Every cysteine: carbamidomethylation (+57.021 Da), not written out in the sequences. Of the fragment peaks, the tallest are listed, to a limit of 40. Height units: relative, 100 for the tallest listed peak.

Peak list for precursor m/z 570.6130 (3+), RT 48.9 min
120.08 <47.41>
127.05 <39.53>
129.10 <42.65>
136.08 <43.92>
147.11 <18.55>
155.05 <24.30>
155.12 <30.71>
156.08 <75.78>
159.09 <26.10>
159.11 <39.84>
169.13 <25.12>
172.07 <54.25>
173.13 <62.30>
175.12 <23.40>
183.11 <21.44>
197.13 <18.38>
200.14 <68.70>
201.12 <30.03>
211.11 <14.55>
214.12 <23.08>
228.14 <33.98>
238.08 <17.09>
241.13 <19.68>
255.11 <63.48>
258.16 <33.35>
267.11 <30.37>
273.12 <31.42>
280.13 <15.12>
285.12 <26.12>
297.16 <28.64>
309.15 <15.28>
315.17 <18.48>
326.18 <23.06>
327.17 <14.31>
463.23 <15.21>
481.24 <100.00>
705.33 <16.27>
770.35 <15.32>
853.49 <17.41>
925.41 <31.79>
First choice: GNTVNLSVGYSHPVEH (prob. 90%)
Modifications: none; Chemical formula: C74H112N22O25; Mass error: +0.2 ppm; From protein: Large ribosomal subunit protein uL6 (rplF, B4F1J9); Species: Proteus mirabilis; Neutral mass: 1708.817 Da; Specificity: one end was not made by the enzyme; Order taken from the database: G1-N2, V4-V8, G9-Y10, S11-H12, P13-V14
Peaks accounted for: 156.08 -> y1 +H, 285.12 -> y2 +E, 481.24 -> y4 +PV, 705.33 -> y6 +SH, 925.41 -> y8 +GY, 172.07 -> b2 +GN, 273.12 -> b3 +T, 267.11 -> y2-H2O, 463.23 -> y4-H2O, 155.05 -> b2-NH3, 255.11 -> b3-H2O, 297.16 -> internal NTV-H2O, 315.17 -> internal NTV, 136.08 -> Imm-Y

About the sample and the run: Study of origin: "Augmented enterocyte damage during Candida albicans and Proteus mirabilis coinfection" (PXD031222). Species listed for the study: Candida albicans and Proteus mirabilis HI4320. Sample details: strain: HI4320; medium: KBM cell culture medium; treatment: none (unconditioned medium); time: 5 h. Proteins were cut into peptides with trypsin. MS instrument: Q Exactive HF.